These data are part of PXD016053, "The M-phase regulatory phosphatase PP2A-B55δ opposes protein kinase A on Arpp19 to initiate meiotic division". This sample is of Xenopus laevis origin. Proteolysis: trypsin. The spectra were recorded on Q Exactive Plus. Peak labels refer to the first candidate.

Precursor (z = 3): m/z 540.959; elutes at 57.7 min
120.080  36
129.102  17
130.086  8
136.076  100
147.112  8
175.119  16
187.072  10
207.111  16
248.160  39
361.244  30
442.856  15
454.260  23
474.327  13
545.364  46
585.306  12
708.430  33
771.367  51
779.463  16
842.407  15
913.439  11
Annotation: 147.112: y1 +K, 248.160: y2 +T, 361.244: y3 +L, 474.327: y4 +I, 545.364: y5 +A, 708.430: y6 +Y, 779.463: y7 +A, 454.260: b4, 585.306: b5 +M, 771.367: b7 +AD, 842.407: b8 +A, 913.439: b9 +A, 129.102: y1-H2O, 130.086: y1-NH3, 187.072: int(AD), 136.076: imm. Y
Leading candidate: KPDIMADAAYAILTK (prob. 0.99)
PTMs: none | Chemical formula: C73H121N17O22S | Calculated mass: 1619.8593 Da | Explained intensity: 84% | Bonds covered: 10 of 14 | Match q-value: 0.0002 | Protein: Hydroxysteroid dehydrogenase-like protein 2 (hsdl2, Q6PAY8) | Position in protein: 220-234